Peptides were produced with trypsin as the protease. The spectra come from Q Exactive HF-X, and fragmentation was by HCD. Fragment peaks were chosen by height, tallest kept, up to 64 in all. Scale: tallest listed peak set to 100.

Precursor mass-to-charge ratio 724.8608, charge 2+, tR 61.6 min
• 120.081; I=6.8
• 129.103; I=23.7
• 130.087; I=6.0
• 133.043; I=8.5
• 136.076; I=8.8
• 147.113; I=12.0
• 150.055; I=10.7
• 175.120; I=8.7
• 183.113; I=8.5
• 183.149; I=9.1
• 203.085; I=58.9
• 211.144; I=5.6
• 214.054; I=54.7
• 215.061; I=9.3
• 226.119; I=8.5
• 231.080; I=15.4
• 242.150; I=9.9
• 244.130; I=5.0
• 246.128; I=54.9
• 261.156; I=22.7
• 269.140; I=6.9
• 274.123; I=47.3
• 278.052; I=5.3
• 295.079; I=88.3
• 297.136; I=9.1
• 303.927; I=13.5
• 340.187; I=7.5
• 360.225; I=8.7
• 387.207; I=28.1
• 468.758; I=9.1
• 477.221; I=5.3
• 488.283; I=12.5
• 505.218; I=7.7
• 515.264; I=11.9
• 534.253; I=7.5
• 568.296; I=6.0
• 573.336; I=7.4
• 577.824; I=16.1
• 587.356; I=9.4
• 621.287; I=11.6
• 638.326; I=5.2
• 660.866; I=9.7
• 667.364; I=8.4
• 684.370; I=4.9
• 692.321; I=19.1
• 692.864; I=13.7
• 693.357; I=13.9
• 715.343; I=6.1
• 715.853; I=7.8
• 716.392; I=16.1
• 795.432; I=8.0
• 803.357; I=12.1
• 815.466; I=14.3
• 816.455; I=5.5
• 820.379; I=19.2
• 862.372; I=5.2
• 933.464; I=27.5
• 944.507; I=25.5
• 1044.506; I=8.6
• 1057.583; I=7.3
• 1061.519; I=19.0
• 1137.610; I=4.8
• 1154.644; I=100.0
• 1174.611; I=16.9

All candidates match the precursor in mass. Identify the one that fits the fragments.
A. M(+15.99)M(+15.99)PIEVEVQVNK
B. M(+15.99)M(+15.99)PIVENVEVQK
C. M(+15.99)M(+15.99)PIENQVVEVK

A
Counting the matched b and y ions gives 14 for A, 8 for B and 8 for C.

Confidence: very strong, 99%
Annotated peaks:
147.113,y1
261.156,y2
360.225,y3
488.283,y4
587.356,y5
716.392,y6
815.466,y7
944.507,y8
1057.583,y9
1154.644,y10
577.824,y10++
295.079,b2
505.218,b4
862.372,b7
129.103,y1-H2O
130.087,y1-NH3
244.130,y2-NH3
1137.610,y10-NH3
231.080,b2-CH4SO
477.221,a4
692.864,precursor-CH4SO++
715.853,precursor-H2O++
340.187,int PIE
568.296,int PIEVE
667.364,int PIEVEV
Probable co-eluting peptide: C(+57.02)LLQIQASSGENK/2 at m/z 724.37, with b2 274.123, b3 387.207, b4 515.264, y5 534.253, y6 621.287, y7 692.321, y8 820.379, y9 933.464, y10 1061.519, y11 1174.611